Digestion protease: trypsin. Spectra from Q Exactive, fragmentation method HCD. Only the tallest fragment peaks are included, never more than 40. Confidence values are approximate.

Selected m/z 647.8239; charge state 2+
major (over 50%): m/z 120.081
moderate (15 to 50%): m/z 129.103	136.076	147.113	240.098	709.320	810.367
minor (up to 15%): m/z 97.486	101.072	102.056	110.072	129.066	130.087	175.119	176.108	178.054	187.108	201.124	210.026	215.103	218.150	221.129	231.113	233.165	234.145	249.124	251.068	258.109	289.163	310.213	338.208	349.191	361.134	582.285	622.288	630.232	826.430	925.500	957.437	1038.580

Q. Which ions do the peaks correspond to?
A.
imm. Q: 101.072
imm. E: 102.056
imm. F: 120.081
int(GA): 129.066
y1-H2O: 129.103
y1-NH3: 130.087
y1: 147.113
y2-NH3: 201.124
y2: 218.150
int(FT-CO): 221.129
int(FT-H2O): 231.113
int(GAE-H2O): 240.098
int(FT): 249.124
int(GAE): 258.109
a3: 310.213
b3: 338.208
y6: 622.288
y7: 709.320
y8: 810.367
y9: 957.437

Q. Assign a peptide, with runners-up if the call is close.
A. {"[Gln->pyro-Glu]-QLLFTSGAEM[Oxidation]AK": "99%"}

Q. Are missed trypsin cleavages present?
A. None.

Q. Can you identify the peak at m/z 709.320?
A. The ion at m/z 709.320 is y7, corresponding to the last 7 residues (SGAEMAK), charge 1+.

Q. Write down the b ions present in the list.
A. b3.

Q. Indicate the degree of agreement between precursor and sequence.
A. The calculated m/z is 647.8210, so the error is +4.4 ppm.